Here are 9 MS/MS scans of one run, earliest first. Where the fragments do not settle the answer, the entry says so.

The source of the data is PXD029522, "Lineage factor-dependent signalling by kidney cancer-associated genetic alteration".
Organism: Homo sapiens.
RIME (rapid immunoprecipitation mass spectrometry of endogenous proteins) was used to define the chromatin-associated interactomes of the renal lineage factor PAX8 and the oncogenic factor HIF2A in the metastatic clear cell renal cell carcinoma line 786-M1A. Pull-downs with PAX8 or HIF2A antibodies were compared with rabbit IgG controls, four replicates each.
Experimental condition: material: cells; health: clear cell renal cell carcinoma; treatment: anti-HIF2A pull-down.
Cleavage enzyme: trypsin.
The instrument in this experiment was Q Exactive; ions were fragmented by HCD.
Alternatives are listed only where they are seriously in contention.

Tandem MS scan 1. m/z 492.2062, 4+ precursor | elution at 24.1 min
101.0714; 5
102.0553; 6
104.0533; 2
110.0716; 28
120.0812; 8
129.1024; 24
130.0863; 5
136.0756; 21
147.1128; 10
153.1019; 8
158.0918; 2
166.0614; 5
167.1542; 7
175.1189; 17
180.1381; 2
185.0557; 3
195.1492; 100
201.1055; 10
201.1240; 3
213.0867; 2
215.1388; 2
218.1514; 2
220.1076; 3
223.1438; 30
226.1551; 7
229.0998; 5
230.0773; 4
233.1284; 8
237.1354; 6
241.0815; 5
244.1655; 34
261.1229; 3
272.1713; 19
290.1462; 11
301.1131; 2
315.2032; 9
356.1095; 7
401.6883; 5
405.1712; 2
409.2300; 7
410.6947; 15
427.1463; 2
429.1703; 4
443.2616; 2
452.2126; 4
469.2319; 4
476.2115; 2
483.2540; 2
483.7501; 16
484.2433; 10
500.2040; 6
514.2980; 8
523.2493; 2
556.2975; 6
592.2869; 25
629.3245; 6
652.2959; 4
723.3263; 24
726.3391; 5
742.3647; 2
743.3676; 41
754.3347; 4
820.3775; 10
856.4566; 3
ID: unidentified
Neutral mass: 1964.796 Da

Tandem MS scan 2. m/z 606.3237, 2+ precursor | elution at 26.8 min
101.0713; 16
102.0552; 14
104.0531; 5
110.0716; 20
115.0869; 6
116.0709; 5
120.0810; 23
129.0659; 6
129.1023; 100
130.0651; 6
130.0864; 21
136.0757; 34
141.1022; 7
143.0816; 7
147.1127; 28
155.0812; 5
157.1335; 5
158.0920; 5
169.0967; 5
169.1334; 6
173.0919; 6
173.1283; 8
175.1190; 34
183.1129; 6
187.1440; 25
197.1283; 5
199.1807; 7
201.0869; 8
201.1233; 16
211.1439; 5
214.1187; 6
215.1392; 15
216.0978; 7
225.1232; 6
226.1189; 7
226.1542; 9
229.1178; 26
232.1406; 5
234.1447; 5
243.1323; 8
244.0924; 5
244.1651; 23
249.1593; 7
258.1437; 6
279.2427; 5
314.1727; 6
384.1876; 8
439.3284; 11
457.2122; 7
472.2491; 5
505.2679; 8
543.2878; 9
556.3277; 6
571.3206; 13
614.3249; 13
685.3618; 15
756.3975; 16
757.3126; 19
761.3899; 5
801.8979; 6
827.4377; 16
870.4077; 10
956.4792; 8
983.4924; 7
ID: AALEAAAAAAPER
Match probability: 99%
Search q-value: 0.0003; From protein: E3 ubiquitin-protein ligase ZNF598 (ZNF598, Q86UK7); Neutral mass: 1210.633 Da; Order not fixed by the main ion series: A10-E12
Fragment assignments: y1 (175.1190) | y8 (756.3975) | y9 (827.4377) | y7 (685.3618) | imm E (102.0552) | y6 (614.3249) | y5 (543.2878) | y3-NH3 (384.1876) | y10 (956.4792) | b2 (143.0816) | a2 (115.0869) | y4 (472.2491) | y1-NH3 (158.0920)

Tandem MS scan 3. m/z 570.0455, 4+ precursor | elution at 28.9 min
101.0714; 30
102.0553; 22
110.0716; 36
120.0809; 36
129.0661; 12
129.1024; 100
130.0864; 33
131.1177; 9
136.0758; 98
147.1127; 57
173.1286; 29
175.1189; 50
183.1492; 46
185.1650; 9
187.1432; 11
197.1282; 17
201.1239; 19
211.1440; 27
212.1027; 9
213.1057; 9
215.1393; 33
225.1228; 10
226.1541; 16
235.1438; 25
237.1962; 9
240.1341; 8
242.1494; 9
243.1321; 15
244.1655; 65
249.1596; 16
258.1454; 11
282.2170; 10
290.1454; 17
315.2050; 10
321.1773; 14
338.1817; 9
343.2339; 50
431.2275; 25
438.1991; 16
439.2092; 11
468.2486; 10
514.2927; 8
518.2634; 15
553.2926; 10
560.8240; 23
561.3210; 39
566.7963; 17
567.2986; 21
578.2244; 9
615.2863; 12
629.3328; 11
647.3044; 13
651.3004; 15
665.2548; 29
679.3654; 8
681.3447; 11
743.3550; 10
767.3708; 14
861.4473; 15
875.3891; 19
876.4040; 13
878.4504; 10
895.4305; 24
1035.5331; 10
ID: LSHMPLPPASNPPGTVHSAPNR
Match probability: 90%
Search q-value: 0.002; From protein: B-cell CLL/lymphoma 9-like protein (BCL9L, Q86UU0); Neutral mass: 2276.153 Da; Order not fixed by the main ion series: L1-S2, M4-L6, P7-N11, P13-V16, H17-N21
Fragment assignments: y1 (175.1189) | imm H (110.0716) | a2 (173.1286) | y11^2+i (567.2986) | b2 (201.1239) | y11^2 (566.7963) | y10^2 (518.2634) | y6 (681.3447) | y10 (1035.5331) | b3 (338.1817) | b6 (679.3654)

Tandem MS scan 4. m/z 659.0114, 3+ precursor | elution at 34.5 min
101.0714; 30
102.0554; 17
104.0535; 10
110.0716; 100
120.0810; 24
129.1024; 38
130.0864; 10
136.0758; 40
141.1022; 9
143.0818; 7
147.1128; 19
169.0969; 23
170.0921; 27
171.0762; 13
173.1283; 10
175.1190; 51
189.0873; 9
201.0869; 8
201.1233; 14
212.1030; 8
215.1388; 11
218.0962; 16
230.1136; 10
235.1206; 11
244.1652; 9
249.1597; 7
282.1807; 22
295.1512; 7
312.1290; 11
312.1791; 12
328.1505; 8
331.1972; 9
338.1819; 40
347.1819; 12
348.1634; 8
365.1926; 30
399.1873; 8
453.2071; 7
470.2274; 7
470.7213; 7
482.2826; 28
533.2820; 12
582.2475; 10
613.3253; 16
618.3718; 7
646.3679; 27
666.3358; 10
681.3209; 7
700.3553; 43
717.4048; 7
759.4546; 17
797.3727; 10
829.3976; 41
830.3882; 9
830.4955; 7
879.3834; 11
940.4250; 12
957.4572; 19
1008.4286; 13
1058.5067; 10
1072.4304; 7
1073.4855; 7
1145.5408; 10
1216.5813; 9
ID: LNHPALLASTQESMGLHR
Match probability: 99%
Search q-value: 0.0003; From protein: Pleckstrin homology domain-containing family G member 2 (PLEKHG2, Q9H7P9); Neutral mass: 1974.012 Da; Order not fixed by the main ion series: L1-H3, P4-A5, G15-L16
Fragment assignments: imm H (110.0716) | y1 (175.1190) | y6 (700.3553) | y7 (829.3976) | imm Q (101.0714) | b3 (365.1926) | y4 (482.2826) | b6 (646.3679) | int. PA (169.0969) | int. PAL (282.1807) | y8 (957.4572) | imm E (102.0554) | b7 (759.4546) | y5 (613.3253) | int. ST-H2O (171.0762) | b5 (533.2820) | y2 (312.1791) | b3-H2O (347.1819) | y8-NH3 (940.4250) | int. HP (235.1206) | imm M (104.0535) | int. TQ (230.1136) | y10 (1145.5408) | y9 (1058.5067) | int. ST (189.0873) | y11 (1216.5813) | int. PA-CO (141.1022) | int. TQ-H2O (212.1030) | b3-NH3 (348.1634) | b8 (830.4955) | y8-NH3^2 (470.7213) | y2-NH3 (295.1512) | a6 (618.3718) | y8-H2O^2 (470.2274)

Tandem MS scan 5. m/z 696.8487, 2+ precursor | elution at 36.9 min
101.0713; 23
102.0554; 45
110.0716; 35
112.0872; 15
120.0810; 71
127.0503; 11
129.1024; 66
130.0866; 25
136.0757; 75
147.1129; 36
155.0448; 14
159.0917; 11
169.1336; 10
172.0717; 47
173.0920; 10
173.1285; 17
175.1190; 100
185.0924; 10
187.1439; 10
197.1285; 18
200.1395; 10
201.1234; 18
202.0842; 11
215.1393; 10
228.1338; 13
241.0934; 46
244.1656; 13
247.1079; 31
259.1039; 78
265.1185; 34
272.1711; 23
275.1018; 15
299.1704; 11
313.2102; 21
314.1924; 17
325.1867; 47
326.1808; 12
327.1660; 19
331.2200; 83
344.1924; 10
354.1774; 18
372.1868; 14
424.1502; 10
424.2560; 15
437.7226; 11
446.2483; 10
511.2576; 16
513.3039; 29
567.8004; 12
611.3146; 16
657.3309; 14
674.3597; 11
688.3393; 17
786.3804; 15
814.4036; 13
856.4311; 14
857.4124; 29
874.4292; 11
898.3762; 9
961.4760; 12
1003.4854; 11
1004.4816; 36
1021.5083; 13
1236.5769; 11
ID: GNSLFAEVEDRR
Match probability: 99%
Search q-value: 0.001; From protein: Protein Spindly (SPDL1, Q96EA4); Neutral mass: 1391.683 Da; Order not fixed by the main ion series: G1-N2, A6-E7, V8-E9
Fragment assignments: y1 (175.1190) | y2 (331.2200) | b3 (259.1039) | imm F (120.0810) | b2 (172.0717) | b3-H2O (241.0934) | imm E (102.0554) | y8-NH3 (1004.4816) | y7-NH3 (857.4124) | y2-H2O (313.2102) | b4-H2O (354.1774) | int. SL (201.1234) | int. SL-CO (173.1285) | precursor-NH3^2 (688.3393) | y2-NH3 (314.1924) | y8^2 (511.2576) | y10^2 (611.3146) | y6-NH3 (786.3804) | imm R-NH3 (112.0872) | y7-H2O (856.4311) | y5-NH3 (657.3309) | b4 (372.1868) | b2-NH3 (155.0448) | y8 (1021.5083) | y9^2 (567.8004) | y7^2 (437.7226) | y7 (874.4292) | y5 (674.3597) | y8-H2O (1003.4854) | int. NS (202.0842) | a4 (344.1924) | y3 (446.2483)

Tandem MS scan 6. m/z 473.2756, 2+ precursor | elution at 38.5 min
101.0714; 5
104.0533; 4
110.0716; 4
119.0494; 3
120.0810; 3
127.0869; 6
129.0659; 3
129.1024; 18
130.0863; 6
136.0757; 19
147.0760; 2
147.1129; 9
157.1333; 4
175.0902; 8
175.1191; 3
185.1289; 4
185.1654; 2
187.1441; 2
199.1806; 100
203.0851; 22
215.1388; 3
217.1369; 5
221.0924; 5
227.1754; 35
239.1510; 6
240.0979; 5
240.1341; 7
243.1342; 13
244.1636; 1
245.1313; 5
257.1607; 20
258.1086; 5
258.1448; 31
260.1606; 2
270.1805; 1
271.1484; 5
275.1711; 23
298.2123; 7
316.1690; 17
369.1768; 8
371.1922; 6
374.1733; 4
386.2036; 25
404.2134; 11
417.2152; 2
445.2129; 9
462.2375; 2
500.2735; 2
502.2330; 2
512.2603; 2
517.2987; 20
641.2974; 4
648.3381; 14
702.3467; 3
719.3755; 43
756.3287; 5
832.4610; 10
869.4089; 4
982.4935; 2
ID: LLAMLEQK
Match probability: 99%
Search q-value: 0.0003; From protein: Protein Spindly (SPDL1, Q96EA4); Neutral mass: 944.537 Da; Order not fixed by the main ion series: none
Fragment assignments: a2 (199.1806) | y6 (719.3755) | b2 (227.1754) | y2-NH3 (258.1448) | y3-H2O (386.2036) | y2 (275.1711) | int. AM (203.0851) | y2-H2O (257.1607) | y4 (517.2987) | y1-H2O (129.1024) | int. LAM (316.1690) | y5 (648.3381) | int. LE (243.1342) | y3 (404.2134) | y7 (832.4610) | int. AMLE (445.2129) | y1 (147.1129) | int. AM-CO (175.0902) | b3 (298.2123) | int. LEQ (371.1922) | y1-NH3 (130.0863) | imm Q (101.0714) | int. ML (245.1313) | int. EQ-H2O (240.0979) | int. EQ (258.1086) | int. ML-CO (217.1369) | int. LA (185.1289) | int. MLE (374.1733) | imm M (104.0533) | int. LA-CO (157.1333) | int. LE-CO (215.1388) | y6-NH3 (702.3467) | y4-NH3 (500.2735) | int. MLEQ (502.2330)
Likely co-fragmented peptide: YGVIILDEAHER, charge 3, m/z 472.25; its peaks: y1 (175.1191) | b2 (221.0924) | y4 (512.2603) | y5 (641.2974) | y6 (756.3287) | y7 (869.4089) | y8 (982.4935)

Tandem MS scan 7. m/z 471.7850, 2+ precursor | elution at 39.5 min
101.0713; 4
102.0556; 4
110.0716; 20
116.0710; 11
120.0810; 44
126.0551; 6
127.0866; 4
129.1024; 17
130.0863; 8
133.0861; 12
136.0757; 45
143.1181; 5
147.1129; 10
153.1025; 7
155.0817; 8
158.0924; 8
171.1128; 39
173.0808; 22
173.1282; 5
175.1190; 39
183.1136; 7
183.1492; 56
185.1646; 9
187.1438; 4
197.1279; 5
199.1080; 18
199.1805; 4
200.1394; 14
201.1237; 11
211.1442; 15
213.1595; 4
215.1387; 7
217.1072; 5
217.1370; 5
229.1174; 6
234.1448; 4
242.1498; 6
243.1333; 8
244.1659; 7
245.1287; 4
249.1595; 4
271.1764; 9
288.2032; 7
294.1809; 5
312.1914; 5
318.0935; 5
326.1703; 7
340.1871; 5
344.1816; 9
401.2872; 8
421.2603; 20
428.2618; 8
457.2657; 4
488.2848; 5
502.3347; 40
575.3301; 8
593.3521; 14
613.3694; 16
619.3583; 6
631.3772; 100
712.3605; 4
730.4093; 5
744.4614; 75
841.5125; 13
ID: TPIETLIR
Match probability: 99%
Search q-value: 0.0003; Neutral mass: 941.555 Da; Order not fixed by the main ion series: none
Fragment assignments: y5 (631.3772) | y6 (744.4614) | int. PI-CO (183.1492) | y4 (502.3347) | a2 (171.1128) | y1 (175.1190) | y7^2 (421.2603) | b2 (199.1080) | y5-H2O (613.3694) | int. PI (211.1442) | y7 (841.5125) | y2-NH3 (271.1764) | int. IET (344.1816) | int. IE (243.1333) | y3 (401.2872) | y1-NH3 (158.0924) | int. TL (215.1387) | y2 (288.2032) | int. IET-H2O (326.1703) | b3-H2O (294.1809) | int. TL-H2O (197.1279) | b3 (312.1914) | int. PIE (340.1871) | int. IETL (457.2657) | imm E (102.0556) | int. TL-CO (187.1438)

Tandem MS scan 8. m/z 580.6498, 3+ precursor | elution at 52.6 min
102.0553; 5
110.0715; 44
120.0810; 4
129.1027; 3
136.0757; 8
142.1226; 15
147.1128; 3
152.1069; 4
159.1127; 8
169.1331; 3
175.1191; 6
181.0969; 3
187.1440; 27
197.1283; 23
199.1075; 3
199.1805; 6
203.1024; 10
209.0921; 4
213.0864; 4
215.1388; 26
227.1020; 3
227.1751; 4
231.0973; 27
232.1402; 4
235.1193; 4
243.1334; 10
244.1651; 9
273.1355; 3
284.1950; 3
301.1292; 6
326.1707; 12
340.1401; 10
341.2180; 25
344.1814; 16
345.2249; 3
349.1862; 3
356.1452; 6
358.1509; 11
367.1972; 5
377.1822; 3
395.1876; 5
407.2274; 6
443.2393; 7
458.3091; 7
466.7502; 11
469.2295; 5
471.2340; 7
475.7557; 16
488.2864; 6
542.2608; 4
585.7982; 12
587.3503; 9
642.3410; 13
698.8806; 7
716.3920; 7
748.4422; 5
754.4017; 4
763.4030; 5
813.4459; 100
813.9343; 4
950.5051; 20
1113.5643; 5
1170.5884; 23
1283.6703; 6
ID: ITELIGYHPEELLGR
Match probability: 99%
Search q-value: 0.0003; From protein: Endothelial PAS domain-containing protein 1 (EPAS1, Q99814); Neutral mass: 1738.928 Da; Order not fixed by the main ion series: none
Fragment assignments: y7 (813.4459) | imm H (110.0715) | a2 (187.1440) | int. TE (231.0973) | b2 (215.1388) | b2-H2O (197.1283) | y10 (1170.5884) | y8 (950.5051) | b3 (344.1814) | y8^2 (475.7557) | y11^2 (642.3410) | b3-H2O (326.1707) | y10^2 (585.7982) | int. GYH (358.1509) | y8-H2O^2 (466.7502) | int. EL (243.1334) | int. TE-CO (203.1024) | y5 (587.3503) | imm Y (136.0757) | int. IGYH (471.2340) | y12^2 (698.8806) | y4 (458.3091) | y6 (716.3920) | int. LI-CO (199.1805) | y7^2 (407.2274) | int. YH (301.1292) | y1 (175.1191) | y11 (1283.6703) | int. PEE (356.1452) | y9 (1113.5643) | int. PEEL (469.2295) | imm E (102.0553) | y13^2 (763.4030) | int. PE-H2O (209.0921) | y2 (232.1402) | int. HP (235.1193) | y14^2 (813.9343) | y13-H2O^2 (754.4017) | int. TE-H2O (213.0864) | int. LI (227.1751) | int. PE (227.1020) | int. YH-CO (273.1355) | int. PE-CO (199.1075) | y3 (345.2249) | int. LIG (284.1950)

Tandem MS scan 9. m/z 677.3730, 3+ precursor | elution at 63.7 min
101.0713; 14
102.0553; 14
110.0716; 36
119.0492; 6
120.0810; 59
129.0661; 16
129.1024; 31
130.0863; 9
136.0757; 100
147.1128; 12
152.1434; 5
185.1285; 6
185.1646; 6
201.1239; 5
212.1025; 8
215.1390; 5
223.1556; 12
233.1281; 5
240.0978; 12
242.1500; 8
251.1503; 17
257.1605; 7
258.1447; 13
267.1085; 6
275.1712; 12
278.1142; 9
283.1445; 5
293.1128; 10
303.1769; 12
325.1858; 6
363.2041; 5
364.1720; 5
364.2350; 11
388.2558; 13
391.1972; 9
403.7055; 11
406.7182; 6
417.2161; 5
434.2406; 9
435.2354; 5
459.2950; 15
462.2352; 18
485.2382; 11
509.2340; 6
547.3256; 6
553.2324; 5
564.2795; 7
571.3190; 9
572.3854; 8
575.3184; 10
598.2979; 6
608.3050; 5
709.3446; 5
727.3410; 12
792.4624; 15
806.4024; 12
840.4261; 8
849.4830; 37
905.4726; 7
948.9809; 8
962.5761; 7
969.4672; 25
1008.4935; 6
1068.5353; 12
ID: YPTVHEIEVIGGYLALQK
Match probability: 99%
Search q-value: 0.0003; From protein: Taperin (TPRN, Q4KMQ1); Neutral mass: 2029.097 Da; Order not fixed by the main ion series: Y1-H5, G12-L14
Fragment assignments: imm Y (136.0757) | y8 (849.4830) | imm H (110.0716) | y1-H2O (129.1024) | b8 (969.4672) | y7 (792.4624) | y4 (459.2950) | imm E (102.0553) | imm Q (101.0713) | y2-NH3 (258.1447) | y3 (388.2558) | b9 (1068.5353) | y1 (147.1128) | y2 (275.1712) | b6 (727.3410) | b8^2 (485.2382) | int. GGY (278.1142) | int. IGGY (391.1972) | y1-NH3 (130.0863) | b7 (840.4261) | int. LQ (242.1500) | y2-H2O (257.1605) | int. PTVHE (564.2795) | y9 (962.5761) | int. HE (267.1085) | b5 (598.2979) | int. HEIE (509.2340) | int. LA (185.1285) | a2 (233.1281) | int. TV (201.1239) | int. PTVH (435.2354) | b6^2 (364.1720)